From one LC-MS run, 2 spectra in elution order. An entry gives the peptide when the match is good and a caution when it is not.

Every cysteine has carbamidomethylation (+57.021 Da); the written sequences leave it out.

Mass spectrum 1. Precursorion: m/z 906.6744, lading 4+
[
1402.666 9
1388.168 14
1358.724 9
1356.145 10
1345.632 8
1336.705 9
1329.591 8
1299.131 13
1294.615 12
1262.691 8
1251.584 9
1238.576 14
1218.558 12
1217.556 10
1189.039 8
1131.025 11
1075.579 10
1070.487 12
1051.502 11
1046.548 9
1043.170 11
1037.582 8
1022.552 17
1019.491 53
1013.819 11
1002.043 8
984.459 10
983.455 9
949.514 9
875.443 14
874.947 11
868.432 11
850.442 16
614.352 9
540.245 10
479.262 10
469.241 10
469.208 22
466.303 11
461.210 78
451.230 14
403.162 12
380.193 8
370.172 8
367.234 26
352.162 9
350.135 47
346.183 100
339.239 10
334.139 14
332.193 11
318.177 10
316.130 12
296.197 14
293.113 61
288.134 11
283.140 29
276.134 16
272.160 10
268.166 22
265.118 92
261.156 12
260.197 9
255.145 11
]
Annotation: nothing assigned
Putative peptide: unassigned

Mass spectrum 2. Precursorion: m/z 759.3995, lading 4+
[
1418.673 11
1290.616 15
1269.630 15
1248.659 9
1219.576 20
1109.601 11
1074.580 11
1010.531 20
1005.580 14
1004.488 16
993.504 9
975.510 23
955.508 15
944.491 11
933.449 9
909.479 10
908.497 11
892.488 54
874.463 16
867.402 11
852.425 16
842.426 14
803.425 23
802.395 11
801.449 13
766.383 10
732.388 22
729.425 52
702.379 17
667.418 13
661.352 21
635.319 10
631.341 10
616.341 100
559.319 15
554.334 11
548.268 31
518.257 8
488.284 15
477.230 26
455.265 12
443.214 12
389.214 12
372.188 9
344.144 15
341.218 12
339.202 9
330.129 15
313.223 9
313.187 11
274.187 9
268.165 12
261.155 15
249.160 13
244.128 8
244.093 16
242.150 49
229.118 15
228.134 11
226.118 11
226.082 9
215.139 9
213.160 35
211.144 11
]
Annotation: y8 = 933.449, y9 = 1004.488, y11 = 1219.576, y12 = 1290.616, y13 = 1418.673, y14++ = 766.383, y16++ = 852.425, y18++ = 944.491, b3 = 242.150, b4 = 341.218, a4 = 313.223
Putative peptide: GALVDDIVYTVALTAIQASQAEEAEKAEK via the M+1 peak (probable, 90%)
Order not fixed by the main ion series: G1-L3, D5-V11, A12-L13, T14-A15, S19-Q20, E22-K29
Likely co-fragmented peptide: VLVEEASNIANELYLGAVVDR [z=3] - b2 = 213.160, y3 = 389.214, y4 = 488.284, y5 = 559.319, y6 = 616.341, y7 = 729.425, b8 = 842.426, y8 = 892.488, b9 = 955.508, y11 = 1248.659, b12 = 1269.630

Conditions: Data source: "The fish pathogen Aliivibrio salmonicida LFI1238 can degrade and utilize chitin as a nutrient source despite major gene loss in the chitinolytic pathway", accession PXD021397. The sample is from Aliivibrio salmonicida LFI1238. Recorded for this sample: strain: LFI1238; medium: minimal medium with 1% beta-chitin as sole carbon source; time: mid-exponential phase. Digest: trypsin. Peptides were fragmented with HCD and the spectra were recorded on Q Exactive.